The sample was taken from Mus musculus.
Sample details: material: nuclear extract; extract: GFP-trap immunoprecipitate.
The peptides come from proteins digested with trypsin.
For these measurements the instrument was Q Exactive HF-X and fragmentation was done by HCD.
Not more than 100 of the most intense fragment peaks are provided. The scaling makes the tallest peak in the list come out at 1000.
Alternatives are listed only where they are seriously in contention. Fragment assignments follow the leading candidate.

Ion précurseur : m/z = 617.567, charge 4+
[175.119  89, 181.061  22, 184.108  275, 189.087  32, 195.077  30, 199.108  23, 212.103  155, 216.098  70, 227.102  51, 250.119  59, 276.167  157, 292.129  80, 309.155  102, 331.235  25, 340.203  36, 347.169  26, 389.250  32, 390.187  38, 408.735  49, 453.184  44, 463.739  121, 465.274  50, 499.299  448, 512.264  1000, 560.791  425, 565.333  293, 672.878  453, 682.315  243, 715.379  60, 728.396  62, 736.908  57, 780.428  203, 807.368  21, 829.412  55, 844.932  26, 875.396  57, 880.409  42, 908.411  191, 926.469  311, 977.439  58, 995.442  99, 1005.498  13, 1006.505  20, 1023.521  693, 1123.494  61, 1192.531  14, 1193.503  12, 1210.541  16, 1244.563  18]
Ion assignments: y(1) +R = 175.119, y(6)²⁺ = 340.203, y(7)²⁺ +H = 408.735, y(8)²⁺ +L = 465.274, y(10)²⁺ +TV = 565.333, y(12)²⁺ +SQ = 672.878, y(13)²⁺ +Q = 736.908, y(14)²⁺ +S = 780.428, b(2) +TS = 189.087, b(6) = 682.315, b(7)²⁺ +P = 390.187, b(8) +E = 908.411, b(9) +S = 995.442, b(10) +Q = 1123.494, b(11) +S = 1210.541, y(13)-NH3²⁺ = 728.396, b(9)-H2O = 977.439, b(11)-H2O = 1192.531, b(11)-NH3 = 1193.503
Possible sequences:
1. TSSRYSPESQSQTVLHPRPGPR - 0.99
Modified residues: none
Chemical formula: C104H167N35O35
Calculated mass: 2466.2364 Da
Share of listed intensity explained: 32%
Backbone bonds with an ion: 12 of 21
Protein match: Nuclear receptor corepressor 1 (Ncor1, Q60974)
Residues: 2111-2132
Organism: Mus musculus
Precursor neutral mass: 2466.239 Da
Residues the ladder does not order: T1-S2, S3-S6, T13-V14, P17-P21